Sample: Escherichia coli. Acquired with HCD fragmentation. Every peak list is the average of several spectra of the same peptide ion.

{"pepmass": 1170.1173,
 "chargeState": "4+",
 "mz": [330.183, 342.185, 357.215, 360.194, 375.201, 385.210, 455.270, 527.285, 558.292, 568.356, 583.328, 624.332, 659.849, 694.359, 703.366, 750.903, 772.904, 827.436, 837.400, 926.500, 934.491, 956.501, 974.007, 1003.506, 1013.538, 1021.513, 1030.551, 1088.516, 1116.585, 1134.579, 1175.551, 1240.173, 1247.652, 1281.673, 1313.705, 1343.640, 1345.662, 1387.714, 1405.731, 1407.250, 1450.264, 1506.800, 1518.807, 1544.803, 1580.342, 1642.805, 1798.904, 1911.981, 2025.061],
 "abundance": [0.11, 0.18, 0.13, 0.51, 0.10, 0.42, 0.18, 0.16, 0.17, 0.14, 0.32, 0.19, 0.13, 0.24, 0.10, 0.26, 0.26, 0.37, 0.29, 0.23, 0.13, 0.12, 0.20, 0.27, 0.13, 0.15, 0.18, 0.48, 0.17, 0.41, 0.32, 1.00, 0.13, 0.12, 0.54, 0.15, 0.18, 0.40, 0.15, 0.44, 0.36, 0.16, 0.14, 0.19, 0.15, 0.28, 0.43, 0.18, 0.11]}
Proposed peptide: VVGEPPEEPSLLASIFISWFPMLLLIGVWIFFMRQMQGGGGK
Posterior probability: 90%
Other candidates: none found
Mods: none; Formula: C223H338N50O54S3; Calculated monoisotopic mass: 4676.4402 Da; Source protein: ATP-dependent zinc metalloprotease FtsH (ftsH, P0AAI3); Protein positions: 88-129; Order not shown by the fragments: V1-E4, P5-E8, P9-L11, A13-S14, S18-W19, P21-L24, G27-V28, W29-I30, F31-Q37, G38-K42
Peak identities: {"342.185": "internal PML", "357.215": "a4", "375.201": "y5", "385.210": "b4", "455.270": "internal PMLL", "568.356": "internal PMLLL", "837.400": "b8", "956.501": "y17(2+)", "1134.579": "b11", "1240.173": "y22(2+)", "1247.652": "b12", "1313.705": "y23(2+)", "1343.640": "y12", "1387.714": "b14-H2O", "1405.731": "b14", "1450.264": "y25(2+)", "1506.800": "y26(2+)", "1518.807": "b15", "1580.342": "y27(2+)", "1642.805": "y14", "1798.904": "y16", "1911.981": "y17", "2025.061": "y18"}